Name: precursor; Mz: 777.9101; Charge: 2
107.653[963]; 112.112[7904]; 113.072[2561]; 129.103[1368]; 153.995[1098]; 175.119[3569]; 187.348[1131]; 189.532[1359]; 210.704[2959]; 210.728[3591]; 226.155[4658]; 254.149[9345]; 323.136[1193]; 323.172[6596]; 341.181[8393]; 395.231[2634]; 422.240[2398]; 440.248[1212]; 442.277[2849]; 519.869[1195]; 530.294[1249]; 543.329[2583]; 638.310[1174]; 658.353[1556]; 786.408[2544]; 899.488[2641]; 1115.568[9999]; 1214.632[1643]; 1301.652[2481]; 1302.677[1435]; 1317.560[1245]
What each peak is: y1 (175.119); y4 (442.277); y5 (543.329); y6 (658.353); y7 (786.408); y8 (899.488); y10 (1115.568); y11 (1214.632); y12 (1301.652); b2 (254.149); b3 (341.181); b4 (440.248); b3-H2O (323.172); b4-H2O (422.240); b6-H2O (638.310); a1 (112.112); a2 (226.155)
Best match: (+26)-INSVSELQDTPAVR
ID confidence: 90%
Mods: an acetaldehyde adduct on the N-terminus | Theoretical neutral mass: 1553.8049 Da | Mass error: +0.5 ppm | From protein: Large ribosomal subunit protein uL30 (rpmD, Q0K637) | Observed mass: 1553.806 Da

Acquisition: The sample analysed here came from Cupriavidus necator H16. Conditions of this sample: strain: Re2058/pCB113 (derived from H16); material: promoter pull-down eluate from crude protein extract; medium: mineral salts medium with canola oil and urea; treatment: promoter DNA pull-down. Cleaved with trypsin. Instrument of acquisition: Q Exactive HF. The peak lists were processed by MaxQuant, which moves fragments of known charge to their 1+ m/z.